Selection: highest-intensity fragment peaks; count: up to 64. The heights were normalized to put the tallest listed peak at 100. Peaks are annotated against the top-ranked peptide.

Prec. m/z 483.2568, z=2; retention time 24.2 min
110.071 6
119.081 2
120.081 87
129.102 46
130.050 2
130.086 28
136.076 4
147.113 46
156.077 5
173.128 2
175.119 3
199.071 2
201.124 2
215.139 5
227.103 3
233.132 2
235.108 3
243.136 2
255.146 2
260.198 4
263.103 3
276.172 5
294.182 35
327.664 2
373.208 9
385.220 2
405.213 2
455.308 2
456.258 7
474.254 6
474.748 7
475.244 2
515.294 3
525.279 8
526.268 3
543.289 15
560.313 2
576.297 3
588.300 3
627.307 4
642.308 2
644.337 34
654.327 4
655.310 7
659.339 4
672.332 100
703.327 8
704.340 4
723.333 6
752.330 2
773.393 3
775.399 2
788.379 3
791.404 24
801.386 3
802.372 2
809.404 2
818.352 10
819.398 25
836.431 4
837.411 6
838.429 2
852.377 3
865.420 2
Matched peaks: 147.113 y1, 294.182 y2, 809.404 y7, 456.258 b4, 543.289 b5, 672.332 b6, 819.398 b7, 129.102 y1-H2O, 130.086 y1-NH3, 276.172 y2-H2O, 405.213 y3-H2O, 525.279 b5-H2O, 526.268 b5-NH3, 654.327 b6-H2O, 655.310 b6-NH3, 327.664 b6-H2O²⁺, 801.386 b7-H2O, 802.372 b7-NH3, 515.294 a5, 644.337 a6, 791.404 a7, 474.254 parent-H2O²⁺, 474.748 parent-NH3²⁺, 120.081 imm(F)
Proposed peptide: REAVSEFK
Probability correct: 95%
Elemental formula: C42H68N12O14 | Theoretical neutral mass: 964.4978 Da | Mass error: +1.3 ppm | Share of listed intensity explained: 78% | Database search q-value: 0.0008 | Protein: Leucine-rich repeat and coiled-coil domain-containing protein 1 (lrrcc1, F1R597) | Residues the ladder does not order: E2-V4

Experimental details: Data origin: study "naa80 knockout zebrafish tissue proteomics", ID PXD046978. Species: Danio rerio. Sample details: material: gut; genotype: wild type. Proteolysis was carried out with trypsin. Run on Orbitrap Exploris 480, fragmented with HCD.